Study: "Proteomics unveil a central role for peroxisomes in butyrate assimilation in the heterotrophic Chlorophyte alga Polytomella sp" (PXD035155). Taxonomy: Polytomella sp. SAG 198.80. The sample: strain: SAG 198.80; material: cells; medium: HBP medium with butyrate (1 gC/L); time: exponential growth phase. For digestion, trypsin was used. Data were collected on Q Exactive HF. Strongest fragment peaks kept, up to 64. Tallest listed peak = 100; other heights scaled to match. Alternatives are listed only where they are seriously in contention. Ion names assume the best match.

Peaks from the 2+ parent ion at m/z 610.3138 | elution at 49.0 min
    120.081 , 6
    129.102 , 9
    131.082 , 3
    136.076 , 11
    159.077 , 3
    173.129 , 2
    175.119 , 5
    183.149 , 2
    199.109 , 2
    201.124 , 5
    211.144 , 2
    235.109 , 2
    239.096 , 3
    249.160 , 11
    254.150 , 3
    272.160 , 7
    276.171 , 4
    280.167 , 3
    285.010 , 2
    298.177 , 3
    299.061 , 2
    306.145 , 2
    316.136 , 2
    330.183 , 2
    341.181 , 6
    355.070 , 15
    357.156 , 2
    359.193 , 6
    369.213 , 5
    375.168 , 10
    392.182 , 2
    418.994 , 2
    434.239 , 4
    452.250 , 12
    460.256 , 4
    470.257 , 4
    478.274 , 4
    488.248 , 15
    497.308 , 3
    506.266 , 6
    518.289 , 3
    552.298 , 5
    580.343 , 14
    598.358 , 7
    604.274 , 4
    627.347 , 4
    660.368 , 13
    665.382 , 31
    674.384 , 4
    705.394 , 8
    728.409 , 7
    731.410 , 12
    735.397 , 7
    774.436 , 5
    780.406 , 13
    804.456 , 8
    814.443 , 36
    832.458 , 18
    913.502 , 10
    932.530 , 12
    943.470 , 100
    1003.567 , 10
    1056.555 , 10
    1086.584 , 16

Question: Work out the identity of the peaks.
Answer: 175.12 [y1 +R]; 552.30 [y4 +MFV]; 665.38 [y5 +L]; 780.41 [y6 +D]; 943.47 [y7 +Y]; 1056.56 [y8 +I]; 249.16 [a2]; 392.18 [internal-IYD]; 120.08 [imm F]; 136.08 [imm Y]

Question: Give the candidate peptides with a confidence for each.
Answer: YIYDLMFVR (99%)

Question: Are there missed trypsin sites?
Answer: No.